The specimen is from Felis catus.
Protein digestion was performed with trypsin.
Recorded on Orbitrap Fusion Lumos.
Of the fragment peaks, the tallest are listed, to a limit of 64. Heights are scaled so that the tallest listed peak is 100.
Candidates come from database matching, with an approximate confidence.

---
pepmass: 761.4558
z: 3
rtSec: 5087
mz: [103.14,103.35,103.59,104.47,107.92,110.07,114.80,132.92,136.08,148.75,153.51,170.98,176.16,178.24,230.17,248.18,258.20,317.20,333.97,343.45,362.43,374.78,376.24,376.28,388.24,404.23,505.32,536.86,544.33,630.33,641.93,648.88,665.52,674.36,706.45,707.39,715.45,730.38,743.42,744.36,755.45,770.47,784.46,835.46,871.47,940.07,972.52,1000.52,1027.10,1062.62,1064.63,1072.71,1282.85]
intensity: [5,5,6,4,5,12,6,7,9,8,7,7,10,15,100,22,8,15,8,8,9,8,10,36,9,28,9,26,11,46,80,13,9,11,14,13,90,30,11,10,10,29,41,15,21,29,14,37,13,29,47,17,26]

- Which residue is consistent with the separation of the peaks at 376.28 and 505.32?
  The match is glutamate (E): gap 129.04, residue mass 129.04.

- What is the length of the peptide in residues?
  It contains 14 residues.

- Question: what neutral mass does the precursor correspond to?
  It is 2281.346 Da, since (m/z − 1.00728) × 3 gives that value.

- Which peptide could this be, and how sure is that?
  [TMT6plex]-SSPEIQEPIK[TMT6plex]PLEK[TMT6plex]
Conf.: very strong, 99%
Also possible: -

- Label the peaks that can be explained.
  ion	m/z
intact tag	230.17
b1	317.20
a2	376.24
y1	376.28
b2	404.23
y2	505.32
y5(2+)	536.86
b4	630.33
y7(2+)	641.93
y8(2+)	706.45
y4	715.45
b5	743.42
precursor-H2O(3+)	755.45
b10(2+)	784.46
b6	871.47
y12(2+)	940.07
a7	972.52
b7	1000.52
y5	1072.71
y7	1282.85

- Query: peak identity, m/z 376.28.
  At m/z 376.28 the ion is y1, which denotes the last residue (K), charge 1+.

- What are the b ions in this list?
  b1, b2, b4, b5, b6, b7 and b10.

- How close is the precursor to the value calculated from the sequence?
  That is an error of -2.0 ppm, since the calculated m/z is 761.4573.

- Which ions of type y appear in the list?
  y1, y2, y4, y5, y7, y8 and y12.